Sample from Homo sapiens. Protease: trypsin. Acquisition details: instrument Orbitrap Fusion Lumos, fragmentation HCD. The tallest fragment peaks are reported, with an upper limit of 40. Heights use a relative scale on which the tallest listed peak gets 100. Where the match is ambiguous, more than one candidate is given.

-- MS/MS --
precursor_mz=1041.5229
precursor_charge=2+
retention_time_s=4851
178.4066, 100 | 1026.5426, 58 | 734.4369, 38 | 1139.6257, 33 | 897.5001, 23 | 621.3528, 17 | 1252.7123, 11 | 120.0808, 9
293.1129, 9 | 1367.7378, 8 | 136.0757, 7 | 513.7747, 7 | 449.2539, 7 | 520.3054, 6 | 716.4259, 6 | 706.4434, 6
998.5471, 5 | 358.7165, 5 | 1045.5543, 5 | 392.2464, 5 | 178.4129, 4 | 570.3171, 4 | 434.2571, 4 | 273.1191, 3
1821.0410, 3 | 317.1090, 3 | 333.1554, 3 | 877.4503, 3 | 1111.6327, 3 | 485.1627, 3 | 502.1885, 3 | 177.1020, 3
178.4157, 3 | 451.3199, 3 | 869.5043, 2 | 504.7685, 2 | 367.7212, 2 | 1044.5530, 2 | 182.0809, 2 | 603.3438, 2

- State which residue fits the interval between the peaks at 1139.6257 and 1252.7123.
  The peaks are 113.0866 apart, matching leucine or isoleucine (L/I) with residue mass 113.0841.

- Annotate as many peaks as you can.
  120.0808 immonium F; 136.0757 immonium Y; 182.0809 y1; 273.1191 internal-SQG; 293.1129 internal-YE; 317.1090 internal-DNS; 333.1554 internal-QGF; 392.2464 b1; 520.3054 b2; 603.3438 b3-H2O; 621.3528 b3; 706.4434 a4; 716.4259 b4-H2O; 734.4369 b4; 869.5043 a5; 897.5001 b5; 998.5471 a6; 1026.5426 b6; 1111.6327 a7; 1139.6257 b7; 1252.7123 b8; 1367.7378 b9

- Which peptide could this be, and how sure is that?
  [+304.2071]-SQTIYEIIDNSQGFY (confidence 0.99)

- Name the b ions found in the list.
  b1, b2, b3, b4, b5, b6, b7, b8 and b9.

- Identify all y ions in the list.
  y1.

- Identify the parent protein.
  Phosphoserine aminotransferase (PSAT1, Q9Y617), residues 275 to 289.